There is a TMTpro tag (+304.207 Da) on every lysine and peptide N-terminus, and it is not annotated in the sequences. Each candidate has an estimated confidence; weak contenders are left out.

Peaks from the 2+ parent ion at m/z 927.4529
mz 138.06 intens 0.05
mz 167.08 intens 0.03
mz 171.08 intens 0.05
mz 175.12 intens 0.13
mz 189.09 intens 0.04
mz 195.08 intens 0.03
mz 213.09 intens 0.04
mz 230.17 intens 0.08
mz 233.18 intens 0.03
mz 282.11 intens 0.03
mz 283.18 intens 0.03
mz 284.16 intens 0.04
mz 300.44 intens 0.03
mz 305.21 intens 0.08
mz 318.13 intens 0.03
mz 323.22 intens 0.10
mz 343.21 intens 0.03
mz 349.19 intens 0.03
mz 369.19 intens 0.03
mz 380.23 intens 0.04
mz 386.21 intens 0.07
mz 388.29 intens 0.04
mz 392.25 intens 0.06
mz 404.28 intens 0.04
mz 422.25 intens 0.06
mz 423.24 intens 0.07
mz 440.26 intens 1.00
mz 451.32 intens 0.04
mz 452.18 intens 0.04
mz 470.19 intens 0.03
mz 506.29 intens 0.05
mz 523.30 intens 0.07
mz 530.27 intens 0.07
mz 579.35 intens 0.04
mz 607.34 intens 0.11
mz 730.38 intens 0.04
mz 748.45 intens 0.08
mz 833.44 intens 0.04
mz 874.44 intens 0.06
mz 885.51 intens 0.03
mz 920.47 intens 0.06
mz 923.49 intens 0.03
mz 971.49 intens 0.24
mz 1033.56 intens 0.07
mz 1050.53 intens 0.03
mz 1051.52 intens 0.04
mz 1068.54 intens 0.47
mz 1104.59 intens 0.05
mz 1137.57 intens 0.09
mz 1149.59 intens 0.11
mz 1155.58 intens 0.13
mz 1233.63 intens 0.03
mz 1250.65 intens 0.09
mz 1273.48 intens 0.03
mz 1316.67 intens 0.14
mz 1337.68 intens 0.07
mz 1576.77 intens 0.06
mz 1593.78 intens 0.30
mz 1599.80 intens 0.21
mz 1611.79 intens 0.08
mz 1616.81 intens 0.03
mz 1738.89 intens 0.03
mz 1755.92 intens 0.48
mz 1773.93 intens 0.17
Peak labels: y1 +R (175.12), y3 +PA (343.21), y4 +P (440.26), b1 +S (392.25), b2 +N (506.29), b3 +T (607.34), b5 +PE (833.44), b6 +S (920.47), b7 +I (1033.56), b8 +A (1104.59), b9 +E (1233.63), y4-H2O (422.25), y4-NH3 (423.24), y5-H3PO4 (523.30), y9-H3PO4 (923.49), y11-H3PO4 (1149.59), y12-H3PO4 (1250.65), b10-H3PO4 (1316.67), a3 (579.35), tag ion (305.21)
Top hit: SNTPESIAET(+79.97)PPAR [high]
Modifications: phosphorylation on T10
Intensity explained: 39%
From protein: Insulin receptor substrate 2 (IRS2, Q9Y4H2)
Location: 518-531
Taxon: Homo sapiens
Order not shown by the fragments: P4-E5, P12-A13

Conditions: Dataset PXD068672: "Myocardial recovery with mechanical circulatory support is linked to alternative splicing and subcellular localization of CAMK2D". The sample was prepared from Homo sapiens. Experimental condition: material: left ventricular myocardium. The sample was digested using trypsin. The mass spectrometer was Q Exactive HF-X. Fragment m/z values are singly charged equivalents where a charge could be assigned, and as recorded otherwise.